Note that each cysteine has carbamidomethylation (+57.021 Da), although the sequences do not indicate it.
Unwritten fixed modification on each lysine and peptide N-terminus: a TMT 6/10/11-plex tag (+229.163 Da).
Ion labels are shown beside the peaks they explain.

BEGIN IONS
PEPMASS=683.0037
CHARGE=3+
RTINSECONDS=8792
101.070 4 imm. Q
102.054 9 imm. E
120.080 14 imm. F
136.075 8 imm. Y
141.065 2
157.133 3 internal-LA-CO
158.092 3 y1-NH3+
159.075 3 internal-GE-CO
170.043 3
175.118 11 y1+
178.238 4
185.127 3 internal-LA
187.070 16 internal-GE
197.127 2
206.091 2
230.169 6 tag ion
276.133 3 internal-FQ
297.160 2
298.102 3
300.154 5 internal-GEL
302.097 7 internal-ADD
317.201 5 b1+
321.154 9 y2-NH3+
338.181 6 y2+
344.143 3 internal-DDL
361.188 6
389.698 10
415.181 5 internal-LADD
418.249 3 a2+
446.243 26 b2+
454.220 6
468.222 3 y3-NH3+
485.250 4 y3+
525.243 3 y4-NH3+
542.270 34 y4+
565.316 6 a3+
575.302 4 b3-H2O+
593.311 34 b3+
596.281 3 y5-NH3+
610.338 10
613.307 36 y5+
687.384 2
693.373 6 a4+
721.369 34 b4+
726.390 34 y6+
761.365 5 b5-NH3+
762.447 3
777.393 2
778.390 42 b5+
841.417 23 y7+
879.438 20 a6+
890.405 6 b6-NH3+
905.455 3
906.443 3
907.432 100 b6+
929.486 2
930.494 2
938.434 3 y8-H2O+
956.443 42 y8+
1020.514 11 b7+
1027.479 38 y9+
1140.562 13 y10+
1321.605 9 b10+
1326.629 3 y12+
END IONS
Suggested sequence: SEFQGELADDLAGFYR - near certain
Molecular formula: C89[13C]4H136N21[15N]O30; Intensity explained: 90%; Backbone bonds with an ion: 15 of 15; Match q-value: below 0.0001; From protein: Aminopeptidase N (ANPEP, P79171); Position in protein: 179-194; Neutral mass: 2045.989 Da; Order not shown by the fragments: none

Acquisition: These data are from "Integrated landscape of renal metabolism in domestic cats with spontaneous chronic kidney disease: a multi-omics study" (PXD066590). Species of origin: Felis catus. Experimental condition: material: kidney cortex. Peptides were produced with trypsin as the protease. The experiment used Orbitrap Fusion Lumos as its mass spectrometer.